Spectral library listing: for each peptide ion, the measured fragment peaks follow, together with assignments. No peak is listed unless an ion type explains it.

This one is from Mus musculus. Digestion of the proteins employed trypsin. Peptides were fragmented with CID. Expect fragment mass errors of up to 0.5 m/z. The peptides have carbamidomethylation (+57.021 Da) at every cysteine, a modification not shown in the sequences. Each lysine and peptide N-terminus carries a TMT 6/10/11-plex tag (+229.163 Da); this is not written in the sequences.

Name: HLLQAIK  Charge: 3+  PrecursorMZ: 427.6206
245.3 | 5 "y2²⁺"
344.9 | 24 "y4²⁺"
361.3 | 92 "b4²⁺"
376.4 | 63 "y1"
396.8 | 100 "b5²⁺"
401.4 | 4 "y5²⁺"
421.8 | 24 "p-H2O³⁺"
453.4 | 22 "b6²⁺"
480.3 | 12 "b2"
489.2 | 35 "y2"
490.2 | 7 "y2+i"
560.2 | 40 "y3"
561.3 | 6 "y3+i"
593.2 | 36 "b3"
594.2 | 6 "b3+i"
688.1 | 6 "y4"
721.2 | 4 "b4"
792.2 | 4 "b5"
Reliability: 0.99

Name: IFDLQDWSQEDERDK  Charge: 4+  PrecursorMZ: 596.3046
343.2 | 2 "b1"
359.7 | 22 "b4²⁺"
388.7 | 13 "y4²⁺"
446.2 | 9 "y5²⁺"
474.5 | 19 "y9³⁺"
490.2 | 5 "b2"
510.7 | 11 "y6²⁺"
512.9 | 29 "y10³⁺"
555.5 | 26 "y11³⁺"
574.2 | 23 "b7²⁺"
574.9 | 43 "y7²⁺"
605.2 | 27 "b3"
606.2 | 6 "b3+i"
618.3 | 100 "y8²⁺"
711.4 | 45 "y9²⁺"
718.2 | 19 "b4"
719.3 | 7 "b4+i"
759.8 | 15 "y10-H2O²⁺"
768.9 | 97 "y10²⁺"
832.9 | 12 "y11²⁺"
846.3 | 12 "b5"
847.1 | 5 "b5+i"
961.2 | 15 "b6"
962.3 | 5 "b6+i"
Reliability: 0.99

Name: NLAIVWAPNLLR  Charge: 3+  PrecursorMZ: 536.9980
306.8 | 9 "y5²⁺"
342.3 | 7 "y6²⁺"
370.8 | 22 "b5²⁺"
435.1 | 22 "y7²⁺"
463.8 | 36 "b6²⁺"
484.9 | 13 "y8²⁺"
499.3 | 100 "b7²⁺"
515.1 | 3 "y4"
528.1 | 11 "b3"
612.2 | 56 "y5"
613.3 | 10 "y5+i"
641.2 | 19 "b4"
642.1 | 3 "b4+i"
661.3 | 6 "b10²⁺"
683.2 | 17 "y6"
684.3 | 4 "y6+i"
717.8 | 3 "b11²⁺"
740.2 | 23 "b5"
741.3 | 4 "b5+i"
869.3 | 19 "y7"
870.2 | 6 "y7+i"
926.3 | 2 "b6"
997.3 | 3 "b7"
Reliability: 0.95

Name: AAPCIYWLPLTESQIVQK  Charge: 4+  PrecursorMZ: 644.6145
376.2 | 13 "y1"
377.1 | 3 "y1+i"
453.4 | 8 "b6²⁺"
504.3 | 23 "y2"
505.3 | 4 "y2+i"
546.4 | 42 "b7²⁺"
603.1 | 100 "y3"
629.2 | 18 "b4"
686.5 | 99 "y10²⁺"
742.8 | 11 "y11²⁺"
758.4 | 6 "b11²⁺"
836.2 | 18 "y12²⁺"
905.2 | 6 "b6"
906.3 | 2 "b6+i"
917.6 | 4 "y13²⁺"
987.3 | 12 "b15²⁺"
Reliability: 0.99

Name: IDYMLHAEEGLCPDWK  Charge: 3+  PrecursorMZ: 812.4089
376.2 | 6 "y1"
458.2 | 4 "b2"
501.6 | 8 "b6²⁺"
537.4 | 10 "b7²⁺"
562.2 | 18 "y2"
563.2 | 3 "y2+i"
601.8 | 17 "b8²⁺"
666.1 | 29 "b9²⁺"
694.8 | 61 "b10²⁺"
751.4 | 62 "b11²⁺"
774.4 | 100 "y4"
785.9 | 38 "y11²⁺"
831.4 | 83 "b12²⁺"
865.4 | 9 "b5"
866.4 | 3 "b5+i"
934.3 | 32 "y5"
935.3 | 9 "y5+i"
937.4 | 26 "b14²⁺"
989.5 | 6 "y14²⁺"
1002.5 | 8 "b6"
1047.5 | 6 "y6"
1104.3 | 14 "y7"
1105.4 | 4 "y7+i"
1233.4 | 5 "y8"
1362.4 | 4 "y9"
1363.3 | 2 "y9+i"
1433.5 | 3 "y10"
1434.4 | 2 "y10+i"
Reliability: 0.99